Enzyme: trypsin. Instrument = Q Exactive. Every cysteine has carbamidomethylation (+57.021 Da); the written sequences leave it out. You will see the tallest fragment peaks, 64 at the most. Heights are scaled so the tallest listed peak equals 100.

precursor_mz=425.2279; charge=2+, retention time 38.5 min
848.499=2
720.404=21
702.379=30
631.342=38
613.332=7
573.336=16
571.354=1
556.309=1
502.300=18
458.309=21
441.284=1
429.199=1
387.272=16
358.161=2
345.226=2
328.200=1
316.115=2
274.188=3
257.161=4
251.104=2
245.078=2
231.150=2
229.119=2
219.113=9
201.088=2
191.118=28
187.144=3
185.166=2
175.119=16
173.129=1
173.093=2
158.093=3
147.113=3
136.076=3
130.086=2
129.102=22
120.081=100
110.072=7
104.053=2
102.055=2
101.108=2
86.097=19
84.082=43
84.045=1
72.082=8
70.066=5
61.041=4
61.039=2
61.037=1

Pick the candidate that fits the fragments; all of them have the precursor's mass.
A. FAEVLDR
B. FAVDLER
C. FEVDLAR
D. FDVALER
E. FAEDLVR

The answer is E, FAEDLVR. Matched b and y fragment ions: 5 for A, 4 for B, 3 for C, 2 for D and 7 for E.

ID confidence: firm
Peaks accounted for:
120.081: immonium F
631.342: y5
702.379: y6
191.118: a2
86.097: immonium L/I
502.300: y4
175.119: y1
387.272: y3
219.113: b2
72.082: immonium V
613.332: y5-18
257.161: y2-17
158.093: y1-17
274.188: y2
316.115: int(AED)
358.161: int(EDL)
245.078: int(ED)
173.093: int(AE-28)
201.088: int(AE)
102.055: immonium E
229.119: int(DL)
84.045: immonium E-18
429.199: int(AEDL)
Apparently also in the isolation window: KFDLGLR [z=2] - y3 345.226, y4 458.309, y5 573.336, y6 720.404